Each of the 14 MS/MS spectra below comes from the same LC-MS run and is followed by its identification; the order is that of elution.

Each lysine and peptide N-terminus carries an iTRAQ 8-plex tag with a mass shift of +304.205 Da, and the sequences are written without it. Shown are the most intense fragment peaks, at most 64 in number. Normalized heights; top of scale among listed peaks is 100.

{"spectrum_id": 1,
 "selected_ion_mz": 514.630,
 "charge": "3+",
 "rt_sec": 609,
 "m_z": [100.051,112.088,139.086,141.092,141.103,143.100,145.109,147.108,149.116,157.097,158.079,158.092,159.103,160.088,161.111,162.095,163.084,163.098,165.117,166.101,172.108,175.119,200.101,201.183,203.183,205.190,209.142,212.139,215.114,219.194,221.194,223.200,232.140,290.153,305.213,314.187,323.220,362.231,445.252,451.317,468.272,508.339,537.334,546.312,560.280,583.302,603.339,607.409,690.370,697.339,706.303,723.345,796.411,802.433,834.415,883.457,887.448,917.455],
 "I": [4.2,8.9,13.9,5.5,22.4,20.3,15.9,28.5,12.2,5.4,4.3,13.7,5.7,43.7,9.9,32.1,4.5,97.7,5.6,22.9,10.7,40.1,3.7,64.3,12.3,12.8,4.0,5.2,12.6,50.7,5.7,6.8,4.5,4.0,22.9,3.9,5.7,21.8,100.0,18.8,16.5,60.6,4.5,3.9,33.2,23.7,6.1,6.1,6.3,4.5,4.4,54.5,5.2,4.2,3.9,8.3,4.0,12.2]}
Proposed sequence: GPSGSSGTVGK [probable, 90%]
Protein match: Collagen, type I, alpha 1b (A0A3Q1ERK6) | Measured neutral mass: 1540.868 Da | Order taken from the database: P2-S3, S6-G7
Ion assignments: cleaved tag 305.213 | b1 362.231 | y1 451.317 | y2 508.339 | b3 546.312 | b4 603.339 | y3 607.409 | b5 690.370 | b7 834.415 | b8-H2O 917.455

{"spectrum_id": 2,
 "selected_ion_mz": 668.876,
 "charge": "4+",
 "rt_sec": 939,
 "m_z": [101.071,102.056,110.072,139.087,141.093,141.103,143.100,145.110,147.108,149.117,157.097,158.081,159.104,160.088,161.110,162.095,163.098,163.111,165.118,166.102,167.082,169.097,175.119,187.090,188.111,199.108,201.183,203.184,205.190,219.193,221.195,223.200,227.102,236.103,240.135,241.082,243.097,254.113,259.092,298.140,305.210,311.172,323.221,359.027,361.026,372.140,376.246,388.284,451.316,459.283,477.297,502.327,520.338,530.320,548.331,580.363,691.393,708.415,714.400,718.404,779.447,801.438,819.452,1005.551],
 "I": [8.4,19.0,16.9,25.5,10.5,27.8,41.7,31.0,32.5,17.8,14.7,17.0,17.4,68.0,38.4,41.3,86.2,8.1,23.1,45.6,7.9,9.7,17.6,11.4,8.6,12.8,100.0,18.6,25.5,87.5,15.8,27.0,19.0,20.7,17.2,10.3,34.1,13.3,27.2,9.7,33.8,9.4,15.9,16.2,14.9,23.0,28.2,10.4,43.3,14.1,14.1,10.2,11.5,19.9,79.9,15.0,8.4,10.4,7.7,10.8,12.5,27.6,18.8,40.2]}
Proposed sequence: ATAPSSLSESKPEAQEK [secure, 99%]
Protein match: Heparin binding growth factor (A0A3Q1FMZ3) | Measured neutral mass: 2671.475 Da | Order taken from the database: P4-S6, L7-K11, P12-E13
Ion assignments: immonium Q 101.071 | immonium E 102.056 | int PEA 298.140 | cleaved tag 305.210 | b1 376.246 | y1 451.316 | b2-H2O 459.283 | b2 477.297 | a3 520.338 | b3-H2O 530.320 | b3 548.331 | y2 580.363 | y3-NH3 691.393 | y3 708.415 | b5-H2O 714.400 | y4 779.447 | b6-H2O 801.438 | b6 819.452 | y6 1005.551

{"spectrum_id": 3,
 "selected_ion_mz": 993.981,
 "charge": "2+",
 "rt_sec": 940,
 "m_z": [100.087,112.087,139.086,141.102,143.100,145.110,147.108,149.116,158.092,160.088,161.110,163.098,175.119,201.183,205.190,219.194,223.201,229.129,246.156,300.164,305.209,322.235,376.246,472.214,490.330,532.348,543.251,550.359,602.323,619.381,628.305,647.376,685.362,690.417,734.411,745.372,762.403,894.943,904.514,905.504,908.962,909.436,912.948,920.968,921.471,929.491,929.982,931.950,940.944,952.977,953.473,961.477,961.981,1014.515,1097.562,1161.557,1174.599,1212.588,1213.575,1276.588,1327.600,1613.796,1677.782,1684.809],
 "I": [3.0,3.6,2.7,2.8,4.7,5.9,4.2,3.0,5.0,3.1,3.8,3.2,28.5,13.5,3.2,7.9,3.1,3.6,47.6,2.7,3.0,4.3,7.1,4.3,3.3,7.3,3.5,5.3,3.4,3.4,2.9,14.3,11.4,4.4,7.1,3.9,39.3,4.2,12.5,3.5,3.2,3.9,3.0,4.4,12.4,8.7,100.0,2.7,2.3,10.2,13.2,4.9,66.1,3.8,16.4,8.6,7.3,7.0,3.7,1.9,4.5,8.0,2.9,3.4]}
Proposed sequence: ARDDM(+15.99)ISEM(+15.99)LNEAR [secure, 99%]
Measured neutral mass: 1985.947 Da | Order taken from the database: I6-M9, L10-E12
Ion assignments: immonium R-NH3 112.087 | y1-NH3 158.092 | y1 175.119 | y2-NH3 229.129 | y2 246.156 | cleaved tag 305.209 | b1 376.246 | y4-NH3 472.214 | b2 532.348 | y5 602.323 | a3 619.381 | b3 647.376 | y6-CH4SO 685.362 | a4 734.411 | b4-NH3 745.372 | b4 762.403 | b5 909.436 | precursor-CH4SO++ 961.981 | y9-CH4SO 1014.515 | y10-CH4SO 1161.557 | b8-CH4SO 1174.599 | y11-CH4SO 1276.588

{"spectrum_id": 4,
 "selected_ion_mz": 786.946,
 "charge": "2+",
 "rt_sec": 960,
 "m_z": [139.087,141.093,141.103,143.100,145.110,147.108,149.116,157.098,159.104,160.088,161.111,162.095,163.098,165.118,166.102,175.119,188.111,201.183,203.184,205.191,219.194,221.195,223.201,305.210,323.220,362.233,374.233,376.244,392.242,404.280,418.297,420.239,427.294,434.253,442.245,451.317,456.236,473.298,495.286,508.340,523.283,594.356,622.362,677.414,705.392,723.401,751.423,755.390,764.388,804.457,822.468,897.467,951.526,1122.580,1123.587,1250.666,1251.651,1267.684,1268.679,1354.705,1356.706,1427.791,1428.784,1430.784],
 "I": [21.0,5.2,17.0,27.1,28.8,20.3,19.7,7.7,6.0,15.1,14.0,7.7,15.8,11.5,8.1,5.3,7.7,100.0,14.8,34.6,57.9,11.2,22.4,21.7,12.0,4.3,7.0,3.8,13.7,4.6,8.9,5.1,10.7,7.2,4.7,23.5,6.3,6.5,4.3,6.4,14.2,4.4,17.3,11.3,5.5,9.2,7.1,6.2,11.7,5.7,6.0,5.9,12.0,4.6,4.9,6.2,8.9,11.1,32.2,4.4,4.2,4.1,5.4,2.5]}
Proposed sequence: SMVTVENGK [secure, 99%]
Measured neutral mass: 1571.877 Da | Order taken from the database: none
Ion assignments: cleaved tag 305.210 | b1 392.242 | y1 451.317 | a2 495.286 | y2 508.340 | b2 523.283 | a3 594.356 | b3 622.362 | b4-H2O 705.392 | b4 723.401 | y4 751.423 | b5-H2O 804.457 | b5 822.468 | b6 951.526 | b8 1122.580 | b8 13C 1123.587

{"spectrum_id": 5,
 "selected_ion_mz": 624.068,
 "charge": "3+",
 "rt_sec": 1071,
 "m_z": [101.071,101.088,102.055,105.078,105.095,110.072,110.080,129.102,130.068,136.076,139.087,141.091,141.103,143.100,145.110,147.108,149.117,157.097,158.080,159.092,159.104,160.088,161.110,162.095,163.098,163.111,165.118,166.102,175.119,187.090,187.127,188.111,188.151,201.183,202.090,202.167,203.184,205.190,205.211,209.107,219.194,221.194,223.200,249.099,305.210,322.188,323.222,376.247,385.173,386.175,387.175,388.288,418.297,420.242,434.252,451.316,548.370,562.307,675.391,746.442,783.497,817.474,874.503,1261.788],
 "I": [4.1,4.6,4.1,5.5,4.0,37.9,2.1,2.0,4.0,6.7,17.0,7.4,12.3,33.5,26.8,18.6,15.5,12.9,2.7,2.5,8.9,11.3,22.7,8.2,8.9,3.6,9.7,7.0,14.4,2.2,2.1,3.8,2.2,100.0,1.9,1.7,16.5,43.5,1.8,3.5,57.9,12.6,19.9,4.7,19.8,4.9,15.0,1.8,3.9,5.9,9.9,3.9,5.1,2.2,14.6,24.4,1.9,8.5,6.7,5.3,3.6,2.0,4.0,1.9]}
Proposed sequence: EQLAAGLKK [probable, 90%]
Protein match: Aspartate aminotransferase (A0A3Q1GDW7) | Measured neutral mass: 1869.182 Da | Order taken from the database: L7-K8
Ion assignments: immonium Q 101.071 | immonium E 102.055 | cleaved tag 305.210 | b1 434.252 | y1 451.316 | b2 562.307 | b3 675.391 | b4 746.442 | b5 817.474 | b6 874.503

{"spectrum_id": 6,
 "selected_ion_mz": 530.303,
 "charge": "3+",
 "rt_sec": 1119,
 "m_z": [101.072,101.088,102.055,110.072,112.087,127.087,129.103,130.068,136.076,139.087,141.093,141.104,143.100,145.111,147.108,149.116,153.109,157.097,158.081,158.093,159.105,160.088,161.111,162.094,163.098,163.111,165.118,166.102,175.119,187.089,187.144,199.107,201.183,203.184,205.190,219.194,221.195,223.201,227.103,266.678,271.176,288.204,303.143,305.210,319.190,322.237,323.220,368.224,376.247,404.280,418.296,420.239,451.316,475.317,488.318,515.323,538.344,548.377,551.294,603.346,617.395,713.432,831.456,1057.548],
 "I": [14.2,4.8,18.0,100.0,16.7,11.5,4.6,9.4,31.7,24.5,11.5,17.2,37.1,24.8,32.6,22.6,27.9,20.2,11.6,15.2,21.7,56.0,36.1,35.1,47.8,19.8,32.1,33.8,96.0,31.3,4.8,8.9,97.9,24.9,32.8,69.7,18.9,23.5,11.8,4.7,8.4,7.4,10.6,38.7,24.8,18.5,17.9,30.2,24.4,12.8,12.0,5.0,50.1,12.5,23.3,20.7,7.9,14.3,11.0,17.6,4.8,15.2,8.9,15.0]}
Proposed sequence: ARPELDDVTLR [secure, 99%]
Protein match: Plectin b (A0A3Q1F3J7) | Measured neutral mass: 1587.887 Da | Order taken from the database: P3-E4, L5-D6, V8-T9
Ion assignments: immonium E 102.055 | immonium R-NH3 112.087 | y1-NH3 158.093 | y1 175.119 | b2++ 266.678 | y2-NH3 271.176 | y2 288.204 | cleaved tag 305.210 | b1 376.247 | y4 488.318 | b2-NH3 515.323 | b7++ 551.294 | y5 603.346 | y7 831.456 | y9 1057.548

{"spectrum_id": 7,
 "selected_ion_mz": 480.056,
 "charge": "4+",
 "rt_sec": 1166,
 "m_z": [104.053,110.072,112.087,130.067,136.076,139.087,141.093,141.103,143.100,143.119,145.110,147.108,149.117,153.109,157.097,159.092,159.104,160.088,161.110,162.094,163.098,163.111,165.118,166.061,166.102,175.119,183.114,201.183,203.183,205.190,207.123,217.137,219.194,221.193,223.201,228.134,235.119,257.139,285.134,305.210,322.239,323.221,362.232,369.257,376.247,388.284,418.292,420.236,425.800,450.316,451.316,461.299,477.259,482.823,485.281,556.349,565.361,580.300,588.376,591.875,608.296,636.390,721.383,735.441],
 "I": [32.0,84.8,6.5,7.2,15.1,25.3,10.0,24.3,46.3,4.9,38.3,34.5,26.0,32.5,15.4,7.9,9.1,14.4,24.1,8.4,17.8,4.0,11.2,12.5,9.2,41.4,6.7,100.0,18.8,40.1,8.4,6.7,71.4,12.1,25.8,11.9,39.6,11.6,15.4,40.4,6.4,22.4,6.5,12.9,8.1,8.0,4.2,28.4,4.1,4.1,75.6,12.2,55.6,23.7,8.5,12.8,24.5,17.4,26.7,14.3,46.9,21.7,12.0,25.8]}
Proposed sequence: KLNFAVANK [probable, 90%]
Protein match: Protein disulfide-isomerase (A0A3Q1H9U4) | Measured neutral mass: 1916.195 Da | Order taken from the database: none
Ion assignments: cleaved tag 305.210 | b1++ 369.257 | b2++ 425.800 | y1 451.316 | b3++ 482.823 | b4++ 556.349 | y2 565.361 | b5++ 591.875 | y3 636.390

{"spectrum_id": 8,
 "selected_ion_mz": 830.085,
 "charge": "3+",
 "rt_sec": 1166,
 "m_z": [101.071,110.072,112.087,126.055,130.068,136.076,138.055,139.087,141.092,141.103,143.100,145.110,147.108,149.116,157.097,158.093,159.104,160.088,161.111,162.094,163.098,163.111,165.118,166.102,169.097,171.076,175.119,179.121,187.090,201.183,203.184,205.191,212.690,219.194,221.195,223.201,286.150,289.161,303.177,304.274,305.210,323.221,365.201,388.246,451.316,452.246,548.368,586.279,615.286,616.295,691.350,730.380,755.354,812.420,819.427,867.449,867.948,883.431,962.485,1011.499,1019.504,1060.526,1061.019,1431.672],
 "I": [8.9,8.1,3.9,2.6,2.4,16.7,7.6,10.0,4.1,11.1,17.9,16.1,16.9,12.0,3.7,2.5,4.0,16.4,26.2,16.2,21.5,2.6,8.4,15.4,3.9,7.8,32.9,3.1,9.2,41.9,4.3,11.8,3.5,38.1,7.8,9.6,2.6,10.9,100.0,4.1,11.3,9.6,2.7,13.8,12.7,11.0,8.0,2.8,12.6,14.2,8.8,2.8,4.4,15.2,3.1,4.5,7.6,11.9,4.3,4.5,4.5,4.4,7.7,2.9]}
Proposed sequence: M(+15.99)TSDQYSLTIQGARPTDAGR [probable, 90%]
Protein match: Immunoglobulin superfamily member 3 (A0A3Q1EDA5) | Measured neutral mass: 2487.233 Da | Order taken from the database: T2-D4, Q5-D17, A18-G19
Ion assignments: immonium Q 101.071 | immonium R-NH3 112.087 | immonium Y 136.076 | y1-NH3 158.093 | y1 175.119 | y3-NH3 286.150 | y3 303.177 | cleaved tag 305.210 | b1 452.246 | b4 755.354 | y16++ 867.449 | y16++ 13C 867.948 | y10-NH3 1011.499

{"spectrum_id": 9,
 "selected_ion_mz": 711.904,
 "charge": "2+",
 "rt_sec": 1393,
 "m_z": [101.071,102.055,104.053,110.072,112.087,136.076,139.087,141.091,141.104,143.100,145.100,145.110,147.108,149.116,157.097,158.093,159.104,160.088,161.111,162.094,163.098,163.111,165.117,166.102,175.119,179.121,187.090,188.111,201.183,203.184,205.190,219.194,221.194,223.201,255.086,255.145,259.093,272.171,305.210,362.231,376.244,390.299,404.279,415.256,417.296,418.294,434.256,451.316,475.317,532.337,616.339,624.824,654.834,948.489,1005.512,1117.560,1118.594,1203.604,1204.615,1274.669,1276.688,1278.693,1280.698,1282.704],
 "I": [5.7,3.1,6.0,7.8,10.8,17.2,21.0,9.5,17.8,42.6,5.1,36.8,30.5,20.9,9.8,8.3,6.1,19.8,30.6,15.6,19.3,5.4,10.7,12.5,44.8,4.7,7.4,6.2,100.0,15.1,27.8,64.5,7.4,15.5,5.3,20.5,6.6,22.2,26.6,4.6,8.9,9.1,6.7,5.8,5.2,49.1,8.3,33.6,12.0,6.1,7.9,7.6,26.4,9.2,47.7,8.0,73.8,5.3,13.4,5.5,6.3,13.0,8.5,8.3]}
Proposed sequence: LGGFQGSSLPR [secure, 99%]
Measured neutral mass: 1421.793 Da | Order taken from the database: F4-Q5, G6-L9
Ion assignments: immonium Q 101.071 | immonium R-NH3 112.087 | y1-NH3 158.093 | y1 175.119 | y2-NH3 255.145 | y2 272.171 | cleaved tag 305.210 | a1 390.299 | b1 418.294 | b2 475.317 | b3 532.337 | y6 616.339 | y9 948.489 | y10 1005.512

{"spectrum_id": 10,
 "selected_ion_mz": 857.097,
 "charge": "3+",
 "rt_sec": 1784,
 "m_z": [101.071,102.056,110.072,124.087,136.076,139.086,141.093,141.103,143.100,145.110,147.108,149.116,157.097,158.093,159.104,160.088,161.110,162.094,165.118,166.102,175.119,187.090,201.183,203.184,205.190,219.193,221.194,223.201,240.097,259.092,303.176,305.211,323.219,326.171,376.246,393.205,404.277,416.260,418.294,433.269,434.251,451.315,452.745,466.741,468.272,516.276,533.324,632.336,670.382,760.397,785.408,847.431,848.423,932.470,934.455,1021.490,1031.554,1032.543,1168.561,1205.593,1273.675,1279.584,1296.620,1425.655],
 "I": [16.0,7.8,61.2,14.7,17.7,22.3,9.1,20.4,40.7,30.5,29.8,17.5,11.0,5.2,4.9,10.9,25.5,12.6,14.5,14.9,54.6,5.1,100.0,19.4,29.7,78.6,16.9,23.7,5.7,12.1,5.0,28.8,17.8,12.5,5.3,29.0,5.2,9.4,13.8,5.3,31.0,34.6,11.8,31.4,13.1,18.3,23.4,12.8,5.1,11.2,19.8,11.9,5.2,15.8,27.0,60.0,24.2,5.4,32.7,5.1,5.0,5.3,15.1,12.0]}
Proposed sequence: EVHDFVLEQFSSSQSELQR [secure, 99%]
Protein match: Phosphatidylinositol 4-kinase alpha (A0A3Q1G426) | Measured neutral mass: 2568.269 Da | Order taken from the database: S15-E16
Ion assignments: immonium Q 101.071 | immonium E 102.056 | immonium H 110.072 | y1-NH3 158.093 | y1 175.119 | y2 303.176 | cleaved tag 305.211 | b4++ 393.205 | y3 416.260 | b1 434.251 | b5++ 466.741 | b6++ 516.276 | b2 533.324 | y5 632.336 | b3 670.382 | y6 760.397 | b4 785.408 | y7 847.431 | b5 932.470 | y8 934.455 | y9 1021.490 | b6 1031.554 | y10 1168.561 | b8 1273.675 | y11-NH3 1279.584 | y11 1296.620 | y12 1425.655

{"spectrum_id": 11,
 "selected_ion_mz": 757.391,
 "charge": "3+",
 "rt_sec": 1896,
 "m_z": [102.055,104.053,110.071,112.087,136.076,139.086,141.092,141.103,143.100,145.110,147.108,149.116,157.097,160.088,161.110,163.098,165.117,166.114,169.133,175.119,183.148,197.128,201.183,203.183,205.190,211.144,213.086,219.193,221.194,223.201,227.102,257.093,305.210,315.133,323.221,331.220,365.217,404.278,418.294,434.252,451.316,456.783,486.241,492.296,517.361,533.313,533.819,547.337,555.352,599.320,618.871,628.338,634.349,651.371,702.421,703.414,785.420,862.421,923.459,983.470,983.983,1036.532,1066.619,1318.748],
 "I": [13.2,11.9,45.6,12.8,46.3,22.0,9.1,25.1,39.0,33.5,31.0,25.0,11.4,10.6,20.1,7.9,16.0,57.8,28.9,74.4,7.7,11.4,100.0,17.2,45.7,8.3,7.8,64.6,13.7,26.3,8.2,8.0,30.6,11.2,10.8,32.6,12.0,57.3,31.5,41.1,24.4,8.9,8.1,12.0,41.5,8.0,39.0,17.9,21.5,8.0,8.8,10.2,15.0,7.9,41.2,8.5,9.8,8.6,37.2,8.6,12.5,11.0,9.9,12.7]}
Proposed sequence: EISSSDLETAMSVIGDRR [probable, 90%]
Protein match: Huntingtin interacting protein K (A0A3Q1FIK4) | Measured neutral mass: 2269.151 Da | Order taken from the database: S3-D6, E8-D16
Ion assignments: immonium E 102.055 | immonium M 104.053 | immonium R-NH3 112.087 | y2++ 166.114 | y1 175.119 | cleaved tag 305.210 | y2 331.220 | b1 434.252 | y4-NH3 486.241 | b2 547.337 | y5-NH3 599.320 | y7-NH3 785.420 | y16++ 862.421 | b6 923.459 | b7 1036.532

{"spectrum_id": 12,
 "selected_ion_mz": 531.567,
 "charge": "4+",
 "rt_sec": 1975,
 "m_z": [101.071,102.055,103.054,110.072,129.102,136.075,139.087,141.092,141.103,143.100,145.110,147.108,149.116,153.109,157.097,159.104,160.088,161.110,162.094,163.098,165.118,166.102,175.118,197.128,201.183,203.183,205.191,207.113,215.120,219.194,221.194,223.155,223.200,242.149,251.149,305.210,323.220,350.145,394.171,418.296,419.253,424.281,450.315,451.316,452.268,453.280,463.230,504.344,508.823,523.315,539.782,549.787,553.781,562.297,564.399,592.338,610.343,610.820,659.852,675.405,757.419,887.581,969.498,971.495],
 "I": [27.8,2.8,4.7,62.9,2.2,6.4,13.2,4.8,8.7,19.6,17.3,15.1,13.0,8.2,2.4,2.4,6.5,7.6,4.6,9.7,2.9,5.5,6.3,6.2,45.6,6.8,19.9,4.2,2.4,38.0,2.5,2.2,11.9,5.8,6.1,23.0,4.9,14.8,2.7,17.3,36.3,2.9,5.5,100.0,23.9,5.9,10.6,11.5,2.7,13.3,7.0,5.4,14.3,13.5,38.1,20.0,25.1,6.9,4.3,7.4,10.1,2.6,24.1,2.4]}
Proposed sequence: FASFPDHLVIQIK [secure, 99%]
Protein match: Ubiquitin carboxyl-terminal hydrolase (A0A3Q1FJN5) | Measured neutral mass: 2122.239 Da | Order taken from the database: F1-A2, P5-D6, L8-V9, I10-Q11
Ion assignments: immonium Q 101.071 | immonium H 110.072 | cleaved tag 305.210 | int PDH 350.145 | a1 424.281 | y1 451.316 | int PDHL 463.230 | b2 523.315 | b7++ 553.781 | int PDHLV 562.297 | y2 564.399 | b3-H2O 592.338 | b3 610.343 | b9++ 659.852 | y9-NH3++ 675.405 | b4 757.419 | y5-NH3 887.581 | b6 969.498

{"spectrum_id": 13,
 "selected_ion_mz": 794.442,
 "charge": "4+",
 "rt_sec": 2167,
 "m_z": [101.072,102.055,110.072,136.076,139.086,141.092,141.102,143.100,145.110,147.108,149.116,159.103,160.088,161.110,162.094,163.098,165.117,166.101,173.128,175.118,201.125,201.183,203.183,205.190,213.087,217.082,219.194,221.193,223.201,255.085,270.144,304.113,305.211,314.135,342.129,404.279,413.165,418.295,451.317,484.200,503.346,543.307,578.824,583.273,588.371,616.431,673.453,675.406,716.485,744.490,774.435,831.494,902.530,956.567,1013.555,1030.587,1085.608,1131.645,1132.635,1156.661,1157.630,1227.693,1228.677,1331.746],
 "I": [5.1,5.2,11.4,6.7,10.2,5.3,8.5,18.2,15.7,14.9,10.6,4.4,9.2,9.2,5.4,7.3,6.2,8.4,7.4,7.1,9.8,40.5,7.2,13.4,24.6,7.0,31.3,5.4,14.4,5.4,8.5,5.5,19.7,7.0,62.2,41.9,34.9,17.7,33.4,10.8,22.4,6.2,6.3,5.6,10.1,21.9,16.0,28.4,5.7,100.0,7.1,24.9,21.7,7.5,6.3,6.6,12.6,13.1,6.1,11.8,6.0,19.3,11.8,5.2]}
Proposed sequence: VVLGAPDEAALSSLSESLTQAGVSHK [secure, 99%]
Protein match: peptidyl-tRNA hydrolase (A0A3Q1GYG6) | Measured neutral mass: 3173.739 Da | Order taken from the database: P6-D7, L11-E16, S17-L18, G22-V23
Ion assignments: immonium Q 101.072 | immonium E 102.055 | immonium H 110.072 | int PD 213.087 | int SE 217.082 | int SES 304.113 | cleaved tag 305.211 | int PDE 342.129 | b1 404.279 | int APDE 413.165 | y1 451.317 | int PDEAA 484.200 | b2 503.346 | y2 588.371 | b3 616.431 | b4 673.453 | y3 675.406 | b5 744.490 | y5 831.494 | y6 902.530 | b7 956.567 | y7-NH3 1013.555 | y7 1030.587 | b8 1085.608 | y8 1131.645 | b9 1156.661 | b10 1227.693 | y10 1331.746

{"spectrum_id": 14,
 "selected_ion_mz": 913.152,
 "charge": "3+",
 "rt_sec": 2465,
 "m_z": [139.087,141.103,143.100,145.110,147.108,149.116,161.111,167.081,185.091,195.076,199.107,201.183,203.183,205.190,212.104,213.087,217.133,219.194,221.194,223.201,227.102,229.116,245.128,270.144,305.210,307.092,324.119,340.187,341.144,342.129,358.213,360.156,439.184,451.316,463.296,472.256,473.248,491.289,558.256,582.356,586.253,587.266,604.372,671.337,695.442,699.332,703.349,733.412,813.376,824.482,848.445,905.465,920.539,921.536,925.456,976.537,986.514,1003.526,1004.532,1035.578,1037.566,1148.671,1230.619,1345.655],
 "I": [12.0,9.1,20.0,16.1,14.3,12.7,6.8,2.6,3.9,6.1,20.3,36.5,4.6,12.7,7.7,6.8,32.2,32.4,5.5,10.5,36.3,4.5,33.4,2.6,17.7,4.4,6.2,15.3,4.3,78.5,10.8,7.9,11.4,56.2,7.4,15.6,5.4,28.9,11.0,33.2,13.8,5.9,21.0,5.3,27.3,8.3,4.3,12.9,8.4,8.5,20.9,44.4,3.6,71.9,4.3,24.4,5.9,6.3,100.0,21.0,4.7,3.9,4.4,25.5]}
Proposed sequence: WIEDGVPEDPFLNPELMK [secure, 99%]
Protein match: Guanine nucleotide-binding protein subunit gamma (A0A3Q1F2M9) | Measured neutral mass: 2736.434 Da | Order taken from the database: P7-E8, P10-F11
Ion assignments: int DP-CO 185.091 | int PE-CO 199.107 | int NP 212.104 | int DP 213.087 | int PF-CO 217.133 | int PE 227.102 | int PF 245.128 | cleaved tag 305.210 | int PED-H2O 324.119 | int PEL 340.187 | int NPE 341.144 | int PED 342.129 | int PFL 358.213 | int DPF 360.156 | int PEDP 439.184 | y1 451.316 | a1 463.296 | int PFLN 472.256 | b1 491.289 | y2 582.356 | int PEDPF 586.253 | b2 604.372 | y3 695.442 | int PEDPFL 699.332 | b3 733.412 | y4 824.482 | b4 848.445 | b5 905.465 | y5 921.536 | a6 976.537 | b6-H2O 986.514 | b6 1004.532 | y6 1035.578 | y7 1148.671 | b8 1230.619 | b9 1345.655

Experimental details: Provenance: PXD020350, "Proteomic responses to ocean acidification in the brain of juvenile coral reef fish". Sample from Acanthochromis polyacanthus. Experimental condition: material: whole brain; time: juvenile, 5 weeks old; extract: protein, tryptic peptides, SCX fractionated; mixed channels: control and elevated CO2 (short-term, long-term, inter-generational) for sensitive and tolerant parental phenotypes. The sample was digested using trypsin. Tandem mass spectra were obtained on Q Exactive HF.